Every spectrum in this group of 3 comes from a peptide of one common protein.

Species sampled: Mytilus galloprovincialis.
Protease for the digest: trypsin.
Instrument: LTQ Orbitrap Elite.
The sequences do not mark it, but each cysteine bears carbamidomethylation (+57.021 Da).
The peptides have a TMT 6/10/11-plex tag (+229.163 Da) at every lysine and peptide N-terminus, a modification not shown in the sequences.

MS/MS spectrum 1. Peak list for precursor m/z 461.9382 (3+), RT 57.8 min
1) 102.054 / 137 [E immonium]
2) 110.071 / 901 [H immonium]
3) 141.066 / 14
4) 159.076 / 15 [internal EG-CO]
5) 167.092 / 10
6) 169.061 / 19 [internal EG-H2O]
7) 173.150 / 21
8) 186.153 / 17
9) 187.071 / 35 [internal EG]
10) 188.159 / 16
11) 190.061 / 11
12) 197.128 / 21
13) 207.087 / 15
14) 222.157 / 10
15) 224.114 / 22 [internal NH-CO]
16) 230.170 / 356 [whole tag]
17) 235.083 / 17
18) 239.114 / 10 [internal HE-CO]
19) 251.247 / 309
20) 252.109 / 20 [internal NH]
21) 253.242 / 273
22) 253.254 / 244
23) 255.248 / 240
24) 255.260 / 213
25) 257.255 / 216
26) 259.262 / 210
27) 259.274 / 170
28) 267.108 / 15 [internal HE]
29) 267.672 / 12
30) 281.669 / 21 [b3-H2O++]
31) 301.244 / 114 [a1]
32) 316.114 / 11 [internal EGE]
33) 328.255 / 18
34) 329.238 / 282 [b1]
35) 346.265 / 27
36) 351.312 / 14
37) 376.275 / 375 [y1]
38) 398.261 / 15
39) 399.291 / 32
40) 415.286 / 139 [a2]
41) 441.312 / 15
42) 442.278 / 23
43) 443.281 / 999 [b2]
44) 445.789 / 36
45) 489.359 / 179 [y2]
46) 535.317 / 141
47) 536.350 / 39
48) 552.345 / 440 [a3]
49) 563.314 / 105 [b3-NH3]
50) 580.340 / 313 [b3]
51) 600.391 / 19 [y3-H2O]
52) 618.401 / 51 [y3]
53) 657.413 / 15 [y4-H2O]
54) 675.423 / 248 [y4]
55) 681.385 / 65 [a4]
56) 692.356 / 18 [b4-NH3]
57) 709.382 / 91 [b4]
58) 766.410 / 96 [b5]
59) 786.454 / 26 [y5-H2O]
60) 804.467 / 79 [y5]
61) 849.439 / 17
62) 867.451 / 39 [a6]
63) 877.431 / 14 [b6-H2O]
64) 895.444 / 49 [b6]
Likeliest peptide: VNHEGEIK
Probability correct: 99%

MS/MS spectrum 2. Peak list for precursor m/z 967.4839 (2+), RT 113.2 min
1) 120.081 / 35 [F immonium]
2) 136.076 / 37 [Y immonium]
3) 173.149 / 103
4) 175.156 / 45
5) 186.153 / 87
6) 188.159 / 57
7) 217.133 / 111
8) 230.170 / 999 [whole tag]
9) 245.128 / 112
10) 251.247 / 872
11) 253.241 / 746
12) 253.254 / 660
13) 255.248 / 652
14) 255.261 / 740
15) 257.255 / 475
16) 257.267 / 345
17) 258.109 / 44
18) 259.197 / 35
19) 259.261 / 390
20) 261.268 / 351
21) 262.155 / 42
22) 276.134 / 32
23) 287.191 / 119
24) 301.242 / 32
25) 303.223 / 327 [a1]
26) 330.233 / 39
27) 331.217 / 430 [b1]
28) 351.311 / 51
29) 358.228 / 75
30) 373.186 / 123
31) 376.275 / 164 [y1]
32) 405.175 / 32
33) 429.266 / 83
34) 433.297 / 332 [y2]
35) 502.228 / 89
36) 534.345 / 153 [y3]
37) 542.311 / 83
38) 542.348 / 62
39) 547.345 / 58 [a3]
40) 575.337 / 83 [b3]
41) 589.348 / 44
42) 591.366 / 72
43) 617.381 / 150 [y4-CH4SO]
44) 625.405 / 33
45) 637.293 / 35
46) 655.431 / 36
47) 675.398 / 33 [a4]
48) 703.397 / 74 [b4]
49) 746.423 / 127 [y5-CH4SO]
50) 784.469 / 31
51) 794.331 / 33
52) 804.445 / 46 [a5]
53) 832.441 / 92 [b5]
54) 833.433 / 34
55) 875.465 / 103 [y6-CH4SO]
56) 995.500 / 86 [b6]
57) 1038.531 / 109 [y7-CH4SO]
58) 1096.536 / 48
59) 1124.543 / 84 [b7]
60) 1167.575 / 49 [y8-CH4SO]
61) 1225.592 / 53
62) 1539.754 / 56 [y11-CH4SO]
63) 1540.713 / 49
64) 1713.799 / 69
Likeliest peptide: TPFQEYEEM[Oxidation]TGK
Probability correct: 99%

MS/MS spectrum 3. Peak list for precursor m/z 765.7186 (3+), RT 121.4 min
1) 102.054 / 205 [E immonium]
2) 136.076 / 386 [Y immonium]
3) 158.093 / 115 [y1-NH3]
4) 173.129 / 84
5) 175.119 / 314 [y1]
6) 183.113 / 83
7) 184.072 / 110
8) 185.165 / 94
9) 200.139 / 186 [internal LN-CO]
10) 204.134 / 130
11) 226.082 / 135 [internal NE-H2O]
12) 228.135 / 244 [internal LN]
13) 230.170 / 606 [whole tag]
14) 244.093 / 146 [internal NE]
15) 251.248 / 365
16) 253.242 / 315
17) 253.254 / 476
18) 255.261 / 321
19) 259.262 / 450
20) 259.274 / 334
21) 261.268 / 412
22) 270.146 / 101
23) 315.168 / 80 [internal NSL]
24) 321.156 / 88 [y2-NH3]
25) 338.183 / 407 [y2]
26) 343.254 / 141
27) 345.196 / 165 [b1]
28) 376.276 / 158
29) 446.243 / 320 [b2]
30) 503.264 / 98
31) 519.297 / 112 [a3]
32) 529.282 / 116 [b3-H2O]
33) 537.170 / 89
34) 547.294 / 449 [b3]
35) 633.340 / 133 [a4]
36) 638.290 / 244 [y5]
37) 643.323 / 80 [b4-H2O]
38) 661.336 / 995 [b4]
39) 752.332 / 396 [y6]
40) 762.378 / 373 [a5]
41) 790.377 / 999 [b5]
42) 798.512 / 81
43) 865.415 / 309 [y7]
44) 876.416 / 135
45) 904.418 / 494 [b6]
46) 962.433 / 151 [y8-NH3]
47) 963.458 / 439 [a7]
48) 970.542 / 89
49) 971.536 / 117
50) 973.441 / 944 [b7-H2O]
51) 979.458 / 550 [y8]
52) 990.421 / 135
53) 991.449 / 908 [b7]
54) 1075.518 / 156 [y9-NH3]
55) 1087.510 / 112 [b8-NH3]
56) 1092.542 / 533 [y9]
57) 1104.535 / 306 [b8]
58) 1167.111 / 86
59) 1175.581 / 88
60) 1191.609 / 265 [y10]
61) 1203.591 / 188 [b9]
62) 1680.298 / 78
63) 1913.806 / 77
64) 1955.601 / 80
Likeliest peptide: DTTNENSLVLNINGNEYR
Probability correct: 99%

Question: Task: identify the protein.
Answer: Vitellinogen open beta-sheet domain-containing protein (MGAL_10B011716, A0A8B6HL13).